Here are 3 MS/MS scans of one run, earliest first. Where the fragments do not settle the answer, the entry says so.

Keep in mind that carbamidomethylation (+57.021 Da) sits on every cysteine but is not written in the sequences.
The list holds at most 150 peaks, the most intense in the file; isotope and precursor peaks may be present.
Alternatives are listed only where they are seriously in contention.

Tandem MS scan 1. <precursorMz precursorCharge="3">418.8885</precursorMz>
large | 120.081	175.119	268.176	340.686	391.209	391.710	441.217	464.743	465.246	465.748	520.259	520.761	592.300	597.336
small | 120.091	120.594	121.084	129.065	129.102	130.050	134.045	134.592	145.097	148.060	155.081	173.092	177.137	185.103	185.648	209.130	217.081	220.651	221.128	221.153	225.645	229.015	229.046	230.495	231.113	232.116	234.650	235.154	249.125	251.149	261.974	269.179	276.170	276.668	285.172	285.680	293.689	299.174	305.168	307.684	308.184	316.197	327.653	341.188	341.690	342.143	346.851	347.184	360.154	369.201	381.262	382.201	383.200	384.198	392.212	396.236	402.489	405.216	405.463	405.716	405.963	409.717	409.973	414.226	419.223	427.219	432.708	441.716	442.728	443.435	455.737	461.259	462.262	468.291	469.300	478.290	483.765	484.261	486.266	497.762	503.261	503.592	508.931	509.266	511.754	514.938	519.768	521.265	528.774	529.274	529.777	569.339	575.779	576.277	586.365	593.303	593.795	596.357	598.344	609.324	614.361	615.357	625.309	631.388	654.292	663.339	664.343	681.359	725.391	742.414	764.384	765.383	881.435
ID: KVCEHLNLLE (prob. 90%)
Formula: C54H91N15O17S
Calculated mass: 1253.6438 Da
Explained intensity: 8%
Annotated peaks:
* 441.217 = b7++
* 148.060 = y1
* 441.716 = b7++ isotope
* 130.050 = y1-H2O
* 654.292 = b5
* 432.708 = b7-NH3++
* 881.435 = b7
* 497.762 = b8++
* 384.198 = b6++
* 327.653 = b5++

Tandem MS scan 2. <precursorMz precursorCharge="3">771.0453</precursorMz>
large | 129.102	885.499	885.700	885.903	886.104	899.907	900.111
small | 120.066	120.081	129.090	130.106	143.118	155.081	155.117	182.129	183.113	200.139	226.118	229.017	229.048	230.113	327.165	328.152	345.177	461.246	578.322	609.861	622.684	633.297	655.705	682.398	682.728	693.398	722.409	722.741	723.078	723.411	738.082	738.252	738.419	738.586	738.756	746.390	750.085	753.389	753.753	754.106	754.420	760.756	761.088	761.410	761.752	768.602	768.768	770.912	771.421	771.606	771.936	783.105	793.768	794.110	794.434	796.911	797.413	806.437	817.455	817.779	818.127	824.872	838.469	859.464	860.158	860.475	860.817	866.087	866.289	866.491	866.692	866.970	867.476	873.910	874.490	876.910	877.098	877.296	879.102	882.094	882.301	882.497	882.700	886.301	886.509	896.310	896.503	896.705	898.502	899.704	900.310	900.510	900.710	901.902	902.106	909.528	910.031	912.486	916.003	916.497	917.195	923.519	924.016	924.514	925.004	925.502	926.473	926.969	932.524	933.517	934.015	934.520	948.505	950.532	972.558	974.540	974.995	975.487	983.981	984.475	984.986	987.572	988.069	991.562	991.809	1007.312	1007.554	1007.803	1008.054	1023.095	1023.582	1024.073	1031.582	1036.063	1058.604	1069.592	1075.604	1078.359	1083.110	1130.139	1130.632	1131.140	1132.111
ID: KTTFEDLIQRCLSSATDPQT (prob. 60%)
Annotated peaks:
* 983.981 = b17++
* 984.475 = b17++ isotope
* 345.177 = y3
* 975.487 = b17-NH3++
* 461.246 = b4-NH3
* 120.081 = immonium F
* 948.505 = b8
* 753.389 = b12++
* 328.152 = y3-NH3
* 974.995 = b17-H2O++
* 926.969 = b16++ isotope
* 327.165 = y3-H2O
* 230.113 = y2-H2O
* 797.413 = b13++ isotope
* 796.911 = b13++
* 120.066 = y1
* 926.473 = b16++

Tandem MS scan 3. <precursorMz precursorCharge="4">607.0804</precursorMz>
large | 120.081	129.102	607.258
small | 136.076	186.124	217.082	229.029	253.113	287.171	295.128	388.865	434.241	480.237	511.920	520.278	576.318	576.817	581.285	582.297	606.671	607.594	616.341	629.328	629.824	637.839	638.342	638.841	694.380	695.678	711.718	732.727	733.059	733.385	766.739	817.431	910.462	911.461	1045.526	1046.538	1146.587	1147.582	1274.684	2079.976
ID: KTLFGRDLLDDLKSELTGKFE (prob. 90%)
Formula: C109H177N27O35
Calculated mass: 2424.2900 Da
Explained intensity: 40%
Protein match: Annexin A5 (ANXA5, P08758)
Annotated peaks:
* 120.081 = immonium F
* 637.839 = b11++
* 638.342 = b11++ isotope
* 694.380 = y6
* 295.128 = y2
* 910.462 = y8
* 581.285 = y5
* 911.461 = y8 isotope
* 287.171 = int TGK
* 576.318 = y10++
* 629.328 = b11-NH3++
* 638.841 = b11++ 2nd isotope
* 1274.684 = b11
* 733.059 = y19+++ isotope
* 732.727 = y19+++
* 434.241 = int TGKF
* 629.824 = b11-NH3++ isotope
* 480.237 = y4
* 576.817 = y10++ isotope

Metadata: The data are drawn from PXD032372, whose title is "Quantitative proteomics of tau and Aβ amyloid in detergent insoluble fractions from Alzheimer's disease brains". This sample is of Homo sapiens origin. Sample conditions: material: frontal cortex; clinical group: Alzheimer's disease. Protein digestion was performed with Lys-N. Fragmentation was carried out by HCD, with Orbitrap Eclipse as the instrument.